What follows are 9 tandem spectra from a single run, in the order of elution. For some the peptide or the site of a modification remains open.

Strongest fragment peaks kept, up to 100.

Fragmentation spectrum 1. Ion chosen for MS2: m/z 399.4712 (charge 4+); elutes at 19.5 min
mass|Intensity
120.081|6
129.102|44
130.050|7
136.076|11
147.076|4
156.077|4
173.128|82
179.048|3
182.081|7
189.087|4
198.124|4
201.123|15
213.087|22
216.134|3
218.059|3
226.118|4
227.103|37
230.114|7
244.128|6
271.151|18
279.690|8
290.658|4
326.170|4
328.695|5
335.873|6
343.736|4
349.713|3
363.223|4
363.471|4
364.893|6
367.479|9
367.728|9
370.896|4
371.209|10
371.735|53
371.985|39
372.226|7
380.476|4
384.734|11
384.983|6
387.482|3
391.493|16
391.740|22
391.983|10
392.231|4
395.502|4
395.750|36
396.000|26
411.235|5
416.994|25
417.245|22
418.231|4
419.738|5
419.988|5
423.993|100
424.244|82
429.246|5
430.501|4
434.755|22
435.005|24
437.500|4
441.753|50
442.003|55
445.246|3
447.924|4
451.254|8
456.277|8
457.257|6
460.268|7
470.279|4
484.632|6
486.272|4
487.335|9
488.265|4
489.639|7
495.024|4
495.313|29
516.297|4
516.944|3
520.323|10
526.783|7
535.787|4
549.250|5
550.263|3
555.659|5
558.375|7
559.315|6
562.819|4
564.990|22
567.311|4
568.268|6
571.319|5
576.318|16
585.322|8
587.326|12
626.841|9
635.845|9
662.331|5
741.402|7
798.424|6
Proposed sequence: unknown
Precursor neutral mass: 1593.856 Da

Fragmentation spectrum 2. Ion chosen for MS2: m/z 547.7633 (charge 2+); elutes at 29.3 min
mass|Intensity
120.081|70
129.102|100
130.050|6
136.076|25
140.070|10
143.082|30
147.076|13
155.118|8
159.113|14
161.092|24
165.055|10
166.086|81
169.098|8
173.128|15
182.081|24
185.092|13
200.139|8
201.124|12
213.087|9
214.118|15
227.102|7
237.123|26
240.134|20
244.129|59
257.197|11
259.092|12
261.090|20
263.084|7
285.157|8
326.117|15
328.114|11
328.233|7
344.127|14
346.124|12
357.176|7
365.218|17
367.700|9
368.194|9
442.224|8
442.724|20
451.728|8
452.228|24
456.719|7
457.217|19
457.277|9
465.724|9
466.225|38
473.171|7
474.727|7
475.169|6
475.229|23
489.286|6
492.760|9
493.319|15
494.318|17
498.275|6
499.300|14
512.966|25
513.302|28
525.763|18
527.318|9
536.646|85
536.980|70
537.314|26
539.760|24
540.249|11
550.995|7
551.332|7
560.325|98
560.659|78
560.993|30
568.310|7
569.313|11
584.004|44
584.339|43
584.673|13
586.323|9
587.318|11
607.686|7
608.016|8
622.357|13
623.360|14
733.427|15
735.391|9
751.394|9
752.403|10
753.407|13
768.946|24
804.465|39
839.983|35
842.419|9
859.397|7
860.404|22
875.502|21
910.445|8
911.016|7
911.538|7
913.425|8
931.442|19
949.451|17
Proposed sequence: (-17.03)-QTMEEKKAF [0.90]
Modified residues: cyclisation to pyroglutamate on the N-terminus
Calculated monoisotopic mass: 1093.5114 Da
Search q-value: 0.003
From protein: Large ribosomal subunit protein uL3 (RPL3, P39023)
Precursor neutral mass: 1093.512 Da
Fragment ions: 166.086 y1; 120.081 immonium F; 237.123 y2; 365.218 y3; 326.117 b3-H2O; 493.319 y4; 344.127 b3; 185.092 a2; 622.357 y5; 751.394 y6; 213.087 b2; 473.171 b4

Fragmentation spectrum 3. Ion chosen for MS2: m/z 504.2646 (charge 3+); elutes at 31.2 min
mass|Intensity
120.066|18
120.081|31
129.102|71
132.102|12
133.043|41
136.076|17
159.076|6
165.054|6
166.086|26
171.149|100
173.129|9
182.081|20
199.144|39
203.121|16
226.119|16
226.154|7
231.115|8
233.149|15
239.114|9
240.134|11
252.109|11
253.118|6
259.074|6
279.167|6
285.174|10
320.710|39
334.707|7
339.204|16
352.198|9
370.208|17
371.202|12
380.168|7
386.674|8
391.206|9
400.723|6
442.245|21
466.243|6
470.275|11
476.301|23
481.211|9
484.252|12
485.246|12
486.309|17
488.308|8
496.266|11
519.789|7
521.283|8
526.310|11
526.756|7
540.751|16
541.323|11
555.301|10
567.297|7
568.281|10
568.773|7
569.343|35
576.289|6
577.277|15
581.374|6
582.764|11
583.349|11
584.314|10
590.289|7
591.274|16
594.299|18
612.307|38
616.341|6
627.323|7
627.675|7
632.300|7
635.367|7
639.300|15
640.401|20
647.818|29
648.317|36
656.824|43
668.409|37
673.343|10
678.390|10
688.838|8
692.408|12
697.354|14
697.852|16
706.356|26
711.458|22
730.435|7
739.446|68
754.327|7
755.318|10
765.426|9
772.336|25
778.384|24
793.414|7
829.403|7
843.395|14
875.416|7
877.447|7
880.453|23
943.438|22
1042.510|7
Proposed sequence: no reliable match
Precursor neutral mass: 1509.772 Da

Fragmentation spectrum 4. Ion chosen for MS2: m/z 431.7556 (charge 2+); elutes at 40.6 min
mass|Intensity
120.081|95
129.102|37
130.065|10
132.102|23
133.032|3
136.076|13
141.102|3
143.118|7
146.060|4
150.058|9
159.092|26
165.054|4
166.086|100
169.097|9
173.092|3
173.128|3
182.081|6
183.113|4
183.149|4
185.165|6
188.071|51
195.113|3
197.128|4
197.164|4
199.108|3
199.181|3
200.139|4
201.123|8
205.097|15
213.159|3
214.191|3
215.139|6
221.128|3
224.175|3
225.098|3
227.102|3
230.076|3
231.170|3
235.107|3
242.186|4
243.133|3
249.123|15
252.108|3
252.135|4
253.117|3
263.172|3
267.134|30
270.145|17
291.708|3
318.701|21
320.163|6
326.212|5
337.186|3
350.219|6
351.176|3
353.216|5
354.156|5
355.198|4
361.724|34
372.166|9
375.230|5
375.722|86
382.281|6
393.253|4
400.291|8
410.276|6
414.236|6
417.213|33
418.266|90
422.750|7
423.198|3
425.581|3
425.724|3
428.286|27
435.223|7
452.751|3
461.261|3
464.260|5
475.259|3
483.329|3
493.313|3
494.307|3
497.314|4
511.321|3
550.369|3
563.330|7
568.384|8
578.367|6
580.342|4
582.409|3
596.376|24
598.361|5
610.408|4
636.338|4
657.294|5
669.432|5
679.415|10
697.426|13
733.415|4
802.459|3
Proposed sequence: KLSVPATF [0.90]
Modified residues: none
Calculated monoisotopic mass: 861.4960 Da
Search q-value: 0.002
From protein: Ubiquitin carboxyl-terminal hydrolase 9X (USP9X, Q93008)
Precursor neutral mass: 861.497 Da
Fragment ions: 166.086 y1; 120.081 immonium F; 417.213 y4-H2O; 267.134 y2; 428.286 b4; 596.376 b6; 270.145 int(PAT); 249.123 y2-H2O; 697.426 b7; 679.415 b7-H2O; 400.291 a4; 568.384 a6; 422.750 parent-H2O++; 435.223 y4; 578.367 b6-H2O; 410.276 b4-H2O; 320.163 y3-H2O; 669.432 a7; 252.135 int(PAT-H2O); 355.198 int(SVPA); 242.186 b2; 224.175 b2-H2O; 214.191 a2; 263.172 b5++

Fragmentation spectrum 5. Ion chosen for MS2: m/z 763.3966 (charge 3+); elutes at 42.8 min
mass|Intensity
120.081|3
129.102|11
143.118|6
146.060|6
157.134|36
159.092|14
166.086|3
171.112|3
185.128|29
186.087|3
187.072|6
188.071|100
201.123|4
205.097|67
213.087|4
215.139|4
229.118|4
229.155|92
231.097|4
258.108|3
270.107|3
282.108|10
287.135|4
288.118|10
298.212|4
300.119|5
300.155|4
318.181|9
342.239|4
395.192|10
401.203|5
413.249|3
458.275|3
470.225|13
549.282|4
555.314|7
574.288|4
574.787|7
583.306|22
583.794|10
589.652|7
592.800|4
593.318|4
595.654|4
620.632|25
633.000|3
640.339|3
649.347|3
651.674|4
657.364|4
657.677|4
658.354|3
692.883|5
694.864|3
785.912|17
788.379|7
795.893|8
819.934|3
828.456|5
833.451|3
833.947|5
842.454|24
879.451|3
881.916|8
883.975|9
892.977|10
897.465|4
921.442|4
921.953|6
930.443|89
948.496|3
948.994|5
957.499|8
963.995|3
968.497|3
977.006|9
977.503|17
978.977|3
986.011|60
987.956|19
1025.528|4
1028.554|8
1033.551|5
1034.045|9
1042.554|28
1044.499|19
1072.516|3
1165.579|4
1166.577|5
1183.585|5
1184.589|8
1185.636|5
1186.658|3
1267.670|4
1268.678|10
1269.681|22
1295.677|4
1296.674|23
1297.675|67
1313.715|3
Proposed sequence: KNSKTGKVDNIQAGELTEGIW [0.90]
Modified residues: none
Calculated monoisotopic mass: 2287.1808 Da
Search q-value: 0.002
From protein: FACT complex subunit SSRP1 (SSRP1, Q08945)
Precursor neutral mass: 2287.168 Da
Fragment ions: 205.097 y1; 986.011 b19++; 1042.554 b20++; 842.454 b16++; 977.503 b19-NH3++; 785.912 b15++; 159.092 immonium W; 892.977 b17++; 288.118 int(TEG); 977.006 b19-H2O++; 883.975 b17-H2O++; 1034.045 b20-NH3++; 318.181 y2; 957.499 b18++; 833.947 b16-NH3++; 1033.551 b20-H2O++; 692.883 b13++; 401.203 int(GELT); 948.994 b18-NH3++; 657.364 b12++; 300.155 int(GEL); 1313.715 b12; 270.107 int(TEG-H2O); 948.496 b18-H2O++; 833.451 b16-H2O++; 458.275 b4; 413.249 b8-H2O++; 258.108 int(AGE)

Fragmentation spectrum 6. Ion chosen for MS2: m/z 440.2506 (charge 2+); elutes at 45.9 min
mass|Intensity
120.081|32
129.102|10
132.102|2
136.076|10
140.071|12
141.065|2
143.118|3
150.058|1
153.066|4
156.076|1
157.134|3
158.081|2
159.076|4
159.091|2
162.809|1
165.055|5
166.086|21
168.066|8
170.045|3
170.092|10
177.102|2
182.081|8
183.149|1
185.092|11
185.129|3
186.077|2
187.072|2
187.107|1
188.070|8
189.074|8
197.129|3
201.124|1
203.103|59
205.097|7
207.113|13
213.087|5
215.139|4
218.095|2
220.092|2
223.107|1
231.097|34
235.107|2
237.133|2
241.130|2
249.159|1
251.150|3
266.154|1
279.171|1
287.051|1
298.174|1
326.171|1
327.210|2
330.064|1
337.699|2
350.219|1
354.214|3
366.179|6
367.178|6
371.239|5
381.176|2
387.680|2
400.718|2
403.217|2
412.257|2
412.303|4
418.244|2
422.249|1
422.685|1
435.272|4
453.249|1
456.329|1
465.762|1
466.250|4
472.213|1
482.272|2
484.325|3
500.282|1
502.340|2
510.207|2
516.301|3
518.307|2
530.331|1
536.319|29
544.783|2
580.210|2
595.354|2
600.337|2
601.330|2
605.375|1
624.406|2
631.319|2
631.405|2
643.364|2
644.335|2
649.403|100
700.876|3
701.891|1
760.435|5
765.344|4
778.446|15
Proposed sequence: TELTRLF [0.98]
Modified residues: none
Calculated monoisotopic mass: 878.4862 Da
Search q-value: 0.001
From protein: Signal recognition particle 14 kDa protein (SRP14, P37108)
Precursor neutral mass: 878.487 Da
Fragment ions: 649.403 y5; 203.103 a2; 231.097 b2; 120.081 immonium F; 536.319 y4; 166.086 y1; 778.446 y6; 371.239 int(LTR); 760.435 y6-H2O; 213.087 b2-H2O; 435.272 y3; 215.139 int(LT); 197.129 int(LT-H2O); 484.325 int(LTRL); 518.307 y4-H2O; 418.244 y3-NH3; 601.330 b5; 326.171 b3-H2O; 279.171 y2; 500.282 int(ELTR)

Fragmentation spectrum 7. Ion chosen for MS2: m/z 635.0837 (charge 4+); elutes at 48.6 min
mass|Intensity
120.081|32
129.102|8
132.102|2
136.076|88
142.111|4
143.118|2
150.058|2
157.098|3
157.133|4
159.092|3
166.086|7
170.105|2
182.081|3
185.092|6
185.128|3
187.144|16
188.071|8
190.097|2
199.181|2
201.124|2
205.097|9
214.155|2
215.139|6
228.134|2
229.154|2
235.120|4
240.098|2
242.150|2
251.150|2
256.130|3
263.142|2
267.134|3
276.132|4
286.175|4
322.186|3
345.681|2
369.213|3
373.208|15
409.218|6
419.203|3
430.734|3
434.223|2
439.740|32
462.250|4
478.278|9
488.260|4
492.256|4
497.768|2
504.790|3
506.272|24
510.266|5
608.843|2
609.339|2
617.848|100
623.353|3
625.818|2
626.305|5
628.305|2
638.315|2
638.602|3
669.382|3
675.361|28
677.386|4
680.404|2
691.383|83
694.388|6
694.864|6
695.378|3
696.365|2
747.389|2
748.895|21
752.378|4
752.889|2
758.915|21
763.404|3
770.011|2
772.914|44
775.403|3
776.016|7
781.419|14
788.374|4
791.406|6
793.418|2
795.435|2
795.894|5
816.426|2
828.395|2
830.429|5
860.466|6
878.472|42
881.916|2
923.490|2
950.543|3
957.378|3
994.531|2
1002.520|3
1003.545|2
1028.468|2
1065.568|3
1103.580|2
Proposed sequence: none found
Precursor neutral mass: 2536.306 Da

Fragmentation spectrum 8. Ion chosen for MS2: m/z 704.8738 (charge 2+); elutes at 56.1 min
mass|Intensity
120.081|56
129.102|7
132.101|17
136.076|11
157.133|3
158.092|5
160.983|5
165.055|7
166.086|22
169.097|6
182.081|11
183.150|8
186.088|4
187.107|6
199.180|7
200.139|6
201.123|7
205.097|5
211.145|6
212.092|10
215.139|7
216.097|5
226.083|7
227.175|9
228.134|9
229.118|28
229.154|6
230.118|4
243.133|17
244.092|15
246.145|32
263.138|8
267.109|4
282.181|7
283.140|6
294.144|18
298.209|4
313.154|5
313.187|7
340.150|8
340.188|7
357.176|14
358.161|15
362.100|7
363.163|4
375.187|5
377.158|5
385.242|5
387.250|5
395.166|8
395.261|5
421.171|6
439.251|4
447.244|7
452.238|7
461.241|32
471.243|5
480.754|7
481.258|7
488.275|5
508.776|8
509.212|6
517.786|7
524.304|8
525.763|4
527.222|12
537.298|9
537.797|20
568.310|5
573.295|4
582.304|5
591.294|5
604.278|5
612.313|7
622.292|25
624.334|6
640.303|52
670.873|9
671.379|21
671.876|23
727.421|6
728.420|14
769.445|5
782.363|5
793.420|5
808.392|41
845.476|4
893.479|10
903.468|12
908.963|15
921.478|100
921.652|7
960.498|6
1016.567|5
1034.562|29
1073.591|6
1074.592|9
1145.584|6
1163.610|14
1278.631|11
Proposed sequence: GSGSHTLPALLENL [0.99]
Modified residues: none
Calculated monoisotopic mass: 1407.7358 Da
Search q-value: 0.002
From protein: Transferrin receptor protein 1 (TFRC, P02786)
Precursor neutral mass: 1407.733 Da
Fragment ions: 921.478 b10; 640.303 b7; 808.392 b9; 461.241 b10++; 246.145 y2; 1034.562 b11; 229.118 y2-NH3; 622.292 b7-H2O; 243.133 int(LE); 132.101 y1; 244.092 int(EN); 358.161 y3-NH3; 1163.610 b12; 357.176 y3-H2O; 903.468 b10-H2O; 527.222 b6; 893.479 a10; 228.134 y2-H2O; 227.175 int(LL); 508.776 b11-H2O++; 183.150 int(LP-CO); 524.304 int(PALLE); 215.139 int(TL); 199.180 int(LL-CO); 452.238 b10-H2O++; 612.313 a7; 226.083 int(EN-H2O); 282.181 int(LPA); 517.786 b11++; 169.097 int(PA); 509.212 b6-H2O; 1145.584 b12-H2O; 211.145 int(LP); 624.334 y12-NH3++; 488.275 y4; 375.187 y3; 582.304 b12++; 471.243 y4-NH3; 216.097 int(EN-CO); 769.445 y7; 573.295 b12-H2O++

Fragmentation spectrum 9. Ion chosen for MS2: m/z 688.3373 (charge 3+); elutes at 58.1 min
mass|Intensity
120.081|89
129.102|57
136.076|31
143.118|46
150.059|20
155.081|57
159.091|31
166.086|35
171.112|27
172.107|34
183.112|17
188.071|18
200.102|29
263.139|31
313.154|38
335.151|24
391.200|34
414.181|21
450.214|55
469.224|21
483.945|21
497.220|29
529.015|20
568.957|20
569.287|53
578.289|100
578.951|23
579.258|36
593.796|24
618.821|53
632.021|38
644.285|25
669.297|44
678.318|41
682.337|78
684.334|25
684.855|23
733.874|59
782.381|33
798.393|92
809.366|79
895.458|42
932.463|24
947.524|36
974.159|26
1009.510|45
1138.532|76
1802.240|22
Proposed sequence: QADSQRLLNEVMVEHFF [0.99]
Modified residues: none
Calculated monoisotopic mass: 2061.9942 Da
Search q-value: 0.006
From protein: E3 ubiquitin-protein transferase RMND5A (RMND5A, Q9H871)
Precursor neutral mass: 2061.990 Da
Fragment ions: 578.289 b10++; 798.393 b14-H2O++; 120.081 immonium F; 809.366 y6; 682.337 parent-H2O+++; 1138.532 b10-NH3; 733.874 b13-H2O++; 450.214 y3; 569.287 b10-H2O++; 618.821 b11-H2O++; 1009.510 b9-NH3; 669.297 b6-NH3; 895.458 b8-NH3; 678.318 y5; 313.154 y2; 579.258 y4; 166.086 y1; 172.107 a2; 391.200 b7-H2O++; 782.381 b7-NH3; 200.102 b2; 497.220 int(MVEH); 684.334 b12-H2O++; 932.463 y15++; 335.151 b6-NH3++

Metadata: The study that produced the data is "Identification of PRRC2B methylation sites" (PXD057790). The sample is from Homo sapiens. Anti-HA immunoprecipitation from HEK 293T cells; S-trap digestion with chymotrypsin, reduction and alkylation, Oasis HLB cleanup; nanoAcquity nanoLC on Q Exactive Plus, DDA Top10; Proteome Discoverer search for arginine methylation. Digestion: chymotrypsin. Acquired with HCD fragmentation.